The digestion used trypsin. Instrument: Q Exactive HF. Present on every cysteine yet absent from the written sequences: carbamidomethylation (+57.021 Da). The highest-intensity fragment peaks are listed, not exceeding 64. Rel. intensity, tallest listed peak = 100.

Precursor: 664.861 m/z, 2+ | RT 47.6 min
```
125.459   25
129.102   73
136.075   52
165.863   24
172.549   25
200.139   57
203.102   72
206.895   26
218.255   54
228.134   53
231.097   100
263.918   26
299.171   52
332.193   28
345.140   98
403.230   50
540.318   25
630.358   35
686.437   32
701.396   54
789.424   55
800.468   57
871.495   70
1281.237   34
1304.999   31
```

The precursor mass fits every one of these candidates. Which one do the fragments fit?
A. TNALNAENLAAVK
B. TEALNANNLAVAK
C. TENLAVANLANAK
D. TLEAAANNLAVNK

C = TENLAVANLANAK. Matching the b and y ions to the spectrum gives 0 for A, 2 for B, 8 for C and 0 for D.

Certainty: secure
Labelled peaks: 129.10 [y1-H2O+], 200.14 [y2-H2O+], 203.10 [a2+], 228.13 [int. NL], 231.10 [b2+], 299.17 [int. NLA], 332.19 [y3+], 345.14 [b3+], 403.23 [y4+], 630.36 [y6+], 701.40 [y7+], 800.47 [y8+], 871.50 [y9+]